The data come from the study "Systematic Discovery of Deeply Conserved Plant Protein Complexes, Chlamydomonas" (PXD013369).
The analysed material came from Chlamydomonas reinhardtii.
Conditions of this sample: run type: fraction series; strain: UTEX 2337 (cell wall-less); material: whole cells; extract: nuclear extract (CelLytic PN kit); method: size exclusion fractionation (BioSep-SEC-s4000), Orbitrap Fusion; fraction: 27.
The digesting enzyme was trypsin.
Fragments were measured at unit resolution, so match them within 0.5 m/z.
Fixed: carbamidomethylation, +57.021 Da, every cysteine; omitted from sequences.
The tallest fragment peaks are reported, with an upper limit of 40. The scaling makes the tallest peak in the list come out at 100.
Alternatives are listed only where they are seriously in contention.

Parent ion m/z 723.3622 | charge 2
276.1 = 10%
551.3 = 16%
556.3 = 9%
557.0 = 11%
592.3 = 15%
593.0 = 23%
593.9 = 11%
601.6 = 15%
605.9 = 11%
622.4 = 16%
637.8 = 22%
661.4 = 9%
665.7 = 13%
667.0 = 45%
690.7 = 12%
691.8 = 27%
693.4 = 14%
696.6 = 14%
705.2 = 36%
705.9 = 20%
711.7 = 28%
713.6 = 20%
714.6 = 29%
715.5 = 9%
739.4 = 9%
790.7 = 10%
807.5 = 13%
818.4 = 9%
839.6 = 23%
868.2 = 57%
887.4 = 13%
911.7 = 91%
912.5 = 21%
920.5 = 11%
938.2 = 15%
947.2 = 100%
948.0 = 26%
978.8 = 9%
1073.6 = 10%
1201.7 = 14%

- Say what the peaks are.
  551.3 y5, 693.4 y7 +AA, 807.5 y8 +N, 920.5 y9 +L, 667.0 y12²⁺ +M[+15.9949]QH, 622.4 y6 or b5-NH3, 714.6 parent-H2O²⁺

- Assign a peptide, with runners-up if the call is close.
  1. IM[+15.9949]QHLNAAFEGAK [0.85]
2. IMQH[+15.9949]LNAAFEGAK [0.10]
The site of the modification is ambiguous.

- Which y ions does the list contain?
  y5, y7, y8, y9 and y12.

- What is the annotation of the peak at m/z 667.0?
  The peak at m/z 667.0 is assigned to y12²⁺, which represents the last 12 residues (MQHLNAAFEGAK), charge 2+.